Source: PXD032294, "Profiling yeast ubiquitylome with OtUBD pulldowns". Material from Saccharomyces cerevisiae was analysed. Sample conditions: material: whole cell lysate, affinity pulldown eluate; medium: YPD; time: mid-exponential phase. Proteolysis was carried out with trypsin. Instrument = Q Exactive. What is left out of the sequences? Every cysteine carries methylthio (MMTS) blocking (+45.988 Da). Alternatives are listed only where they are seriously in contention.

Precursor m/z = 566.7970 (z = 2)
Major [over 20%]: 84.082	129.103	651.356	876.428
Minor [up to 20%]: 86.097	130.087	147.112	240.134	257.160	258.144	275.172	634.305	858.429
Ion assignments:
84.082	imm K-NH3
86.097	imm L/I
129.103	y(1)-H2O
130.087	y(1)-NH3
147.112	y(1)
240.134	b(2)-NH3
257.160	b(2)
258.144	y(2)-NH3
275.172	y(2)
634.305	y(5)
858.429	b(7)
876.428	y(7)
Likeliest peptide: KQELTEEQK (99%)
Mods: none; Monoisotopic mass: 1131.5772 Da; Matched intensity: 86%; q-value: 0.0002; Taxon: Saccharomyces cerevisiae; Neutral mass: 1131.579 Da